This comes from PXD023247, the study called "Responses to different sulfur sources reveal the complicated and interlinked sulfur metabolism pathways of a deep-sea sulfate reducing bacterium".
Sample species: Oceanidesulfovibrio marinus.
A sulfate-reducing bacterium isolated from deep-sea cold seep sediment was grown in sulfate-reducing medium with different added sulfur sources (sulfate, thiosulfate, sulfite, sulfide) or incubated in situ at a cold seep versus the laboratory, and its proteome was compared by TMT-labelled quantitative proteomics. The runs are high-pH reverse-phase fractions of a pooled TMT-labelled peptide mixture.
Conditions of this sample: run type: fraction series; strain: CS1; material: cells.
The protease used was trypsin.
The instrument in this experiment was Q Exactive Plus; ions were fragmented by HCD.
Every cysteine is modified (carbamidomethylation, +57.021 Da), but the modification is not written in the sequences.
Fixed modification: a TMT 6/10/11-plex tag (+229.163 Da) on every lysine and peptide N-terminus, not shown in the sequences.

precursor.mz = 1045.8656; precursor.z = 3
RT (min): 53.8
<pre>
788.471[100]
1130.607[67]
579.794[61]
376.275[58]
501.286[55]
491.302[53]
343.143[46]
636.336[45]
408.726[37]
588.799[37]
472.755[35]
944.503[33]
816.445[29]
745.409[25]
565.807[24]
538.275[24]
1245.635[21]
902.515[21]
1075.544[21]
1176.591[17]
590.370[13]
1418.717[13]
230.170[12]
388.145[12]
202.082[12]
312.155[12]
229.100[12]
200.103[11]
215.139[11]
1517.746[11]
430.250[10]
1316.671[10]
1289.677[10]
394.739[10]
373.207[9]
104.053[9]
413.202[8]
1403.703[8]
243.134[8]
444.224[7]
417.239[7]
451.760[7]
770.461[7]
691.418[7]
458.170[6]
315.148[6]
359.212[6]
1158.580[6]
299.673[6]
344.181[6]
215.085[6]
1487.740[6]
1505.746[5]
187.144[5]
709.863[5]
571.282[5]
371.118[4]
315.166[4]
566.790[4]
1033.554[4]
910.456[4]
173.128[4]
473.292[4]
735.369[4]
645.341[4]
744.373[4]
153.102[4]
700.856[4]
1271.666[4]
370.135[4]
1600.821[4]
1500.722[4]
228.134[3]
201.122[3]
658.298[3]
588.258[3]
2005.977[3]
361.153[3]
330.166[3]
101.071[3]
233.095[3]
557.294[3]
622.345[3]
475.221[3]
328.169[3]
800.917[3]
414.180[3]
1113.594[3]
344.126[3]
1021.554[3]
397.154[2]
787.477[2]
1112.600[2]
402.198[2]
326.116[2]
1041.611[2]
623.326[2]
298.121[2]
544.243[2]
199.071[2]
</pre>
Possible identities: {"EAAPFAQMTLESINSADPMNPTVDK": "very high"}
Mods: only the fixed ones; Chemical formula: C130[13C]8H221N31[15N]2O45S2; Matched intensity: 72%; Bonds covered: 23 of 24; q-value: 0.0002
Identified fragments:
Imm-Q	101.071
Imm-M	104.053
int(SI-CO)	173.128
int(TL-CO)	187.144
int(AQ)	200.103
int(SI)	201.122
int(NS)	202.082
int(MT-H2O)	215.085
int(TL)	215.139
int(IN)	228.134
int(PM)	229.100
whole tag	230.170
int(MT)	233.095
int(LE)	243.134
int(LES-H2O)	312.155
int(SIN)	315.166
int(LES)	330.166
int(PMN)	343.143
int(DPM)	344.126
int(TLE)	344.181
b1+	359.212
int(QMT)	361.153
y1+	376.275
int(NSAD)	388.145
y5++	394.739
int(SINS)	402.198
int(PTVD)	413.202
b2+	430.250
int(PFAQ)	444.224
y6++	451.760
int(DPMN)	458.170
a3+	473.292
int(MTLE)	475.221
y2+	491.302
b3+	501.286
y8-NH3++	557.294
y8++	565.807
y3+	590.370
y9++	623.326
y4+	691.418
b5+	745.409
y5-H2O+	770.461
y5+	788.471
b6+	816.445
y6+	902.515
b7+	944.503
y7+	1033.554
b8+	1075.544
y8-H2O+	1112.600
y8-H2O+ isotope	1113.594
y8+	1130.607
b9-H2O+	1158.580
b9+	1176.591
y9+	1245.635
b10-H2O+	1271.666
b10+	1289.677
y10+	1316.671
y11+	1403.703
b11+	1418.717
b12-H2O+	1487.740
y12-NH3+	1500.722
b12+	1505.746
y12+	1517.746
b13-H2O+	1600.821
b17+	2005.977